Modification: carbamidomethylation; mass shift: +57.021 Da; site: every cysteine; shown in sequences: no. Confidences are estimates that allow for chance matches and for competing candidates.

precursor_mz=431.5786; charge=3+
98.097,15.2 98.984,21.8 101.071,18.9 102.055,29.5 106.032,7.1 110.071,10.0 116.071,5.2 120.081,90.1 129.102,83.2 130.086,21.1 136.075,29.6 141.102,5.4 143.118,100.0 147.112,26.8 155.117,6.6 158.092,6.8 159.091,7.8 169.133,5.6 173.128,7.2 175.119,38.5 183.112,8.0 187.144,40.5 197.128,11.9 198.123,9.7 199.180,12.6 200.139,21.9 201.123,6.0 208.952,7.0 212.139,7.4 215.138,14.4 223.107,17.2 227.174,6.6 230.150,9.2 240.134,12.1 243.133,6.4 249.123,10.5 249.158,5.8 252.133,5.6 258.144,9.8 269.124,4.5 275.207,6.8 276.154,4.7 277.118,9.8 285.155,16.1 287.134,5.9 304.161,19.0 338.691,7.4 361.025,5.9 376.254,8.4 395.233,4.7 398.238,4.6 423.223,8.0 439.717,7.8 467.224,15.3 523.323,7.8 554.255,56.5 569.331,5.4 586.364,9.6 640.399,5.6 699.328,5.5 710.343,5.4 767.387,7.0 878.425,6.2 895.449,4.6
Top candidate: VKLLEGVSYER
Confidence: very strong
Monoisotopic mass: 1291.7136 Da | Precursor mass error: +0.3 ppm | Backbone bonds with an ion: 6 of 10 | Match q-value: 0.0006 | Source protein: Large ribosomal subunit protein uL6 alpha-beta domain-containing protein (PHATRDRAFT_19025, B7FUB2) | Position in protein: 139-149 | Organism: Phaeodactylum tricornutum | Observed mass: 1291.714 Da | Residues whose order the peaks leave open: V1-E5
Fragment annotation: y4 (554.255), y1 (175.119), immonium Y (136.075), immonium E (102.055), y2 (304.161), y3 (467.224), y1-NH3 (158.092), y2-NH3 (287.134), b6 (640.399), y6 (710.343)

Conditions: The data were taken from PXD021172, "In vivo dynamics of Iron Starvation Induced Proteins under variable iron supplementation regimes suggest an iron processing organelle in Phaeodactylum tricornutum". Sampled organism(s): Phaeodactylum tricornutum. Sample conditions: material: cells. Protease used: trypsin. Source instrument: Q Exactive Plus.